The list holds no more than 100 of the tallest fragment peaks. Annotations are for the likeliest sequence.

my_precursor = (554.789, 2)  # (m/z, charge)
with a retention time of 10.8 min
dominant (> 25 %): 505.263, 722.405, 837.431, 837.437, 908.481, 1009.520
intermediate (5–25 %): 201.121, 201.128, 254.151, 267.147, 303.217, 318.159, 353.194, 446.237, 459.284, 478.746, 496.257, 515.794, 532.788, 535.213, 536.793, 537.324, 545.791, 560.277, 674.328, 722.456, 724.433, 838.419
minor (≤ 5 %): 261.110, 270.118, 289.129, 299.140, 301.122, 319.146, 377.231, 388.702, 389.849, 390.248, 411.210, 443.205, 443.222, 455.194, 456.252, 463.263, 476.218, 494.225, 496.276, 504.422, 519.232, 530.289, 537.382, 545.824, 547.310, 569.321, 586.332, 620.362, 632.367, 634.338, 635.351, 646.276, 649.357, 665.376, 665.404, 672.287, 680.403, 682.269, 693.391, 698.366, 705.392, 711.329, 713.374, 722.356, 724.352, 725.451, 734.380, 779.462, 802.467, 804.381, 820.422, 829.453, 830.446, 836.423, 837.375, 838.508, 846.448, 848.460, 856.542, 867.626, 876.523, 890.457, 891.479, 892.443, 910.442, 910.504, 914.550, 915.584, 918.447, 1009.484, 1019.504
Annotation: 303.217 y2, 390.248 y3, 537.324 y4, 665.376 y5, 722.405 y6, 837.431 y7, 908.481 y8, 1009.520 y9, 505.263 y9^2, 201.121 b2, 353.194 y6-17^2, 890.457 y8-18, 496.257 y9-18^2, 254.151 b3-18, 545.791 parent-18^2
Best hit: VTADGQFSKR
Match confidence: 99%
Molecular formula: C47H77N15O16
Backbone bonds with an ion: 8 of 9
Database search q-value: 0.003
Termini: one end was not made by the enzyme
Stretches of unproven order: K9-R10

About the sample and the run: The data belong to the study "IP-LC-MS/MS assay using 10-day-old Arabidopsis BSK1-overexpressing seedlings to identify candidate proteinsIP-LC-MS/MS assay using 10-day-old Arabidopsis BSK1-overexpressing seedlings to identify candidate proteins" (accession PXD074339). The sample was prepared from Arabidopsis thaliana. Sample details: material: seedlings; time: 10 days; extract: anti-GFP immunoprecipitation. Protease for the digest: trypsin. The fragmentation method was CID, and the measurements were made on timsTOF Pro.